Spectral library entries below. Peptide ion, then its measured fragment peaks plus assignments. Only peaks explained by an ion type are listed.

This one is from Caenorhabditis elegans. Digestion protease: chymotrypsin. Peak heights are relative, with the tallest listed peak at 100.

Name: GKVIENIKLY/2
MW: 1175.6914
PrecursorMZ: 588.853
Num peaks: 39
136.076 11 immonium Y
168.113 5 b2-H2O
169.097 14 b2-NH3
182.081 21 y1
185.165 26 internal-VI-CO
186.124 100 b2
213.160 26 internal-VI
226.083 6 internal-EN-H2O
242.187 22 internal-IK
243.134 13 internal-IE
244.093 26 internal-EN
257.198 7 a3
267.182 46 b3-H2O
285.193 54 b3
295.166 20 y2
342.203 10 internal-VIE
356.230 5 internal-NIK
357.177 63 internal-IEN
370.282 11 a4
398.277 17 b4
423.261 37 y3
456.246 21 internal-VIEN
469.314 9 internal-NIKL
470.261 21 internal-IENI
485.273 6 internal-ENIK
527.319 10 b5
580.345 15 parent-NH3^2
624.336 13 b6-NH3
641.361 11 b6
650.388 7 y5
726.451 7 a7
736.435 5 b7-H2O
737.421 10 b7-NH3
754.446 23 b7
779.431 10 y6
882.541 9 b8
892.513 15 y7
991.580 8 y8
995.624 6 b9
Probability correct: 99%

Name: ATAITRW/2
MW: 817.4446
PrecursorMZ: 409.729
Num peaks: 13
145.097 62 a2
155.082 44 b2-H2O
173.092 29 b2
205.097 5 y1
226.119 23 b3-H2O
344.172 20 y2-NH3
361.199 9 y2
442.278 12 internal-AITR
445.219 10 y3-NH3
462.246 68 y3
575.330 76 y4
646.367 100 y5
747.414 10 y6
Probability correct: 99%